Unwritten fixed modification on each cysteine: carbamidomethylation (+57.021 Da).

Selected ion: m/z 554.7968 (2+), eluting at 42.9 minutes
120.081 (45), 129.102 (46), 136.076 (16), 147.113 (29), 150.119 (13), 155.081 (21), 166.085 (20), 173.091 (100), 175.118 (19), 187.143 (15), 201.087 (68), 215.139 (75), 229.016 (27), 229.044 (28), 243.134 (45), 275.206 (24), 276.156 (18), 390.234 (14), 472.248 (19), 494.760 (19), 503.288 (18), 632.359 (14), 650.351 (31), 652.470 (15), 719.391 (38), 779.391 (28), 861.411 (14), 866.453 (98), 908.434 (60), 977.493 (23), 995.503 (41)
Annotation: 147.113 y1 +K; 275.206 y2 +K; 390.234 y3 +D; 632.359 y5 +EL; 719.391 y6 +S; 866.453 y7 +F; 995.503 y8 +E; 243.134 b2 +IE; 129.102 y1-H2O; 977.493 y8-H2O; 215.139 a2; 120.081 F immonium
Assignment: IEFSELDKK
Conf.: almost certain
Also possible: none found
Molecular formula: C50H81N11O17; Precursor mass error: -1.9 ppm; Explained intensity: 47%; Bonds covered: 7 of 8; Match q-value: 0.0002; Organism: Homo sapiens; Neutral mass: 1107.579 Da; Order taken from the database: E5-L6

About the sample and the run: Sample species: Homo sapiens. Experimental condition: material: frontal cortex; clinical group: Alzheimer's disease. Proteins were subjected to digestion with trypsin. MS/MS on Orbitrap Eclipse, fragmentation by HCD.